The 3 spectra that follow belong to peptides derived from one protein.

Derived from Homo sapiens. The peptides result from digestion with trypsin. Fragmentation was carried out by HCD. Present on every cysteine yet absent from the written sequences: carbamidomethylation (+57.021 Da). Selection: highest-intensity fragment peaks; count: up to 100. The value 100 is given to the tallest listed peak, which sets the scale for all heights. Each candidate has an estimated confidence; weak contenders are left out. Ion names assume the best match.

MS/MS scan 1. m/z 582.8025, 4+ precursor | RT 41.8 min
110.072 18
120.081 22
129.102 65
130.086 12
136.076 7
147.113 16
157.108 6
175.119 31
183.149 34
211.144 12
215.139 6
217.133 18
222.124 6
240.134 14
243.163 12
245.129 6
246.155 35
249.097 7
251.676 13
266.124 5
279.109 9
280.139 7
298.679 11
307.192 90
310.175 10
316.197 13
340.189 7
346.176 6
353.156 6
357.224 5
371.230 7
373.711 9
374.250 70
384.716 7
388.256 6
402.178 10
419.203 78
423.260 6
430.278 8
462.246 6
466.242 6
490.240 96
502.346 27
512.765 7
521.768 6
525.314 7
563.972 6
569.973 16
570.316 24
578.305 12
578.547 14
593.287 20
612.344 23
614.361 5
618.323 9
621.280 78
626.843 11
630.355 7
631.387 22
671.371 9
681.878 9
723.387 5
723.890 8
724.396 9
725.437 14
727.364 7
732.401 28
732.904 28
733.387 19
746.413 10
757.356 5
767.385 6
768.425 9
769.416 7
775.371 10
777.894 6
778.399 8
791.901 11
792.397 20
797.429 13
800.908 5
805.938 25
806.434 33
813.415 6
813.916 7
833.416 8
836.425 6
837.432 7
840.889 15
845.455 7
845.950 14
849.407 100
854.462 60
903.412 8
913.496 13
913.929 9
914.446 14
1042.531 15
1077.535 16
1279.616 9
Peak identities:
y1 +R	175.12
y2 +A	246.16
y3 +K	374.25
y4 +K	502.35
y4++	251.68
y5 +E	631.39
y5++	316.20
y6 +D	746.41
y6++	373.71
y11++	681.88
y12++ +T	732.40
y13++ +F	805.94
y14++ +P	854.46
y14+++	569.97
b3 +RFD	419.20
b4 +A	490.24
b5 +M	621.28
b10++	618.32
b13++ +AFE	791.90
b14++ +D	849.41
b15++ +E	913.93
b18++ +KKA	1077.54
y1-H2O	157.11
y3-NH3	357.22
y4-NH3++	243.16
y5-NH3	614.36
y5-H2O++	307.19
y12-NH3++	723.89
y13-NH3++	797.43
y14-H2O++	845.46
y14-NH3++	845.95
b3-NH3	402.18
b14-NH3++	840.89
a4	462.25
a5	593.29
parent-H2O++++	578.31
parent-NH3++++	578.55
internal TL	215.14
internal PF-CO	217.13
internal PF	245.13
internal PFT	346.18
immonium F	120.08
y12-NH3++ 13C	724.40
y12++ 13C	732.90
b13++ 13C	792.40
y13++ 13C	806.43
Candidate sequences: {"RFDAMPFTLRAFEDEKKAR": "99%"}

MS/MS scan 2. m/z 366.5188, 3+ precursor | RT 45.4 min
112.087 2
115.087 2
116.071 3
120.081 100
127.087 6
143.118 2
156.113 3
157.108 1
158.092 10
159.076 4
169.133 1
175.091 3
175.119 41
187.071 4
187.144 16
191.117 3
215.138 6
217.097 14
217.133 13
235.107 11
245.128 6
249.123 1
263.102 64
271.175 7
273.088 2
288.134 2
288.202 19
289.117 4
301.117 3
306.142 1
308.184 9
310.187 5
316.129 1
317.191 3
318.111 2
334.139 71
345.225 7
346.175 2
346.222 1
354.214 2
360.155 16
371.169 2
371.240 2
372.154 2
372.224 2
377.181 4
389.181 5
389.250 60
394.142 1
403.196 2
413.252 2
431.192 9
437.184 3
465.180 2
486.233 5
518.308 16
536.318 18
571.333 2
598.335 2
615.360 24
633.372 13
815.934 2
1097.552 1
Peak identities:
y1 +R	175.12
y2 +L	288.20
y3 +T	389.25
y4 +F	536.32
y5 +P	633.37
y5++	317.19
b2 +FD	263.10
b3 +A	334.14
b4 +M	465.18
y1-H2O	157.11
y1-NH3	158.09
y2-NH3	271.18
y3-H2O	371.24
y3-NH3	372.22
y4-H2O	518.31
y5-H2O	615.36
y5-H2O++	308.18
b3-H2O	316.13
a2	235.11
a3	306.14
a4	437.18
internal DA-CO	159.08
internal DA	187.07
internal TL-CO	187.14
internal TL	215.14
internal PF-CO	217.13
internal PF	245.13
internal FT	249.12
internal DAM	318.11
internal PFT	346.18
immonium R-NH3	112.09
immonium F	120.08
Candidate sequences: {"FDAMPFTLR": "99%"}

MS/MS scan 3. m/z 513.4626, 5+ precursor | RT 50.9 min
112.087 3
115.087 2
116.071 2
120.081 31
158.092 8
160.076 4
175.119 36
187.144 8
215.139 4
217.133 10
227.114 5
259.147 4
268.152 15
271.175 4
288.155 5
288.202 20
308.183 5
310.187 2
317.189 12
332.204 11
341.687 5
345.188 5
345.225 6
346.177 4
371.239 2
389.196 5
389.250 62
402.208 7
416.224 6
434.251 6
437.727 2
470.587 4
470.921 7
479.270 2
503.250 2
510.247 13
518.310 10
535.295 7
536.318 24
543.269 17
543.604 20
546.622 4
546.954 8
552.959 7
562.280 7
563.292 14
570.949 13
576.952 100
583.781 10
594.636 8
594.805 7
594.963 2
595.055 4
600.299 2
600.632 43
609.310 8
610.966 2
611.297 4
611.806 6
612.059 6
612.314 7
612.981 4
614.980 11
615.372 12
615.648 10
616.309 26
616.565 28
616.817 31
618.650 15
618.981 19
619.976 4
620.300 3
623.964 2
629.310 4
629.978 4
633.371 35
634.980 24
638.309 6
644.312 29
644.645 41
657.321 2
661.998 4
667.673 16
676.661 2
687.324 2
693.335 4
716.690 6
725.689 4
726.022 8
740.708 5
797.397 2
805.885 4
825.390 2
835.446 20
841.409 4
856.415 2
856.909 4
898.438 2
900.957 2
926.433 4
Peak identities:
y1 +R	175.12
y2 +L	288.20
y3 +T	389.25
y4 +F	536.32
y5 +P	633.37
y5++	317.19
y7 +AM	835.45
y11+++	470.59
y13+++ +VE	546.62
y15+++ +SE	618.65
y16+++ +F	667.67
y17+++ +F	716.69
b3 +TSR	345.19
b4 +A	416.22
b5 +F	563.29
b7 +FS	797.40
b8 +E	926.43
b14+++	576.95
b15+++ +A	600.63
b16+++ +M	644.31
b17+++ +P	676.66
b18+++ +F	725.69
y1-NH3	158.09
y2-NH3	271.18
y3-H2O	371.24
y4-H2O	518.31
y5-H2O++	308.18
b6-NH3	693.34
b14-NH3++	856.42
a5	535.30
a8	898.44
internal TL-CO	187.14
internal TL	215.14
internal PFT	346.18
immonium R-NH3	112.09
immonium F	120.08
y15+++ 13C	618.98
b16+++ 13C	644.65
b18+++ 13C	726.02
Candidate sequences: {"TSRAFFSEVERRFDAMPFTLR": "99%"}

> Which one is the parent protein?
Proliferation-associated protein 2G4 (PA2G4, Q9UQ80).

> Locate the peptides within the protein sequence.
TSRAFFSEVERRFDAMPFTLR (261-281), RFDAMPFTLRAFEDEKKAR (272-290), FDAMPFTLR (273-281).

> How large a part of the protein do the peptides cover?
Sequence coverage is 8% (30 of 394 residues).